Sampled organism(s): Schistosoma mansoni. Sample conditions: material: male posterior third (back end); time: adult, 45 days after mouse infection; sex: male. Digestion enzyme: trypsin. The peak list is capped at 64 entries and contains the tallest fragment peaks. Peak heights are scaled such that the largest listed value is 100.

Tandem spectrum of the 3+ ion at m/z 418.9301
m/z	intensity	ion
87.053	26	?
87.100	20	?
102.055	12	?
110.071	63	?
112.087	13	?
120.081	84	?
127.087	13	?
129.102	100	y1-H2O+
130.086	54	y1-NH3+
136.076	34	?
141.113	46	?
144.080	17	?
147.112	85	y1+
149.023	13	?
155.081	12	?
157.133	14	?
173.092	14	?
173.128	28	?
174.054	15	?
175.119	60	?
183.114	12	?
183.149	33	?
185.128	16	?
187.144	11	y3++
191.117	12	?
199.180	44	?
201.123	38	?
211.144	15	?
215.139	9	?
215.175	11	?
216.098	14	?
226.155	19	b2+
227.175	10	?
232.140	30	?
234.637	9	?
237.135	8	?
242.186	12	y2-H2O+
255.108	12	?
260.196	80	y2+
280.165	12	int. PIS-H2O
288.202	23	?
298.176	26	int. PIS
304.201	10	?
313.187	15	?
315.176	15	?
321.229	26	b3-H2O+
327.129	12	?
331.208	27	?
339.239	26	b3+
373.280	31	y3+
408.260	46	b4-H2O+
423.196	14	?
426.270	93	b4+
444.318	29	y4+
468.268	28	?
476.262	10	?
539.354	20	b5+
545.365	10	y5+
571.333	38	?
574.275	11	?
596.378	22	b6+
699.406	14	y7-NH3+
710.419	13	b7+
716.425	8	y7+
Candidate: KPISLGNTAILK
Match confidence: near certain
Mods: none
Formula: C57H103N15O16
Mass error: -1.8 ppm
Cleavages seen: 10 of 11
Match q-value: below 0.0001
From protein: ATP synthase subunit d, mitochondrial (G4LYX7)
Location: 154-165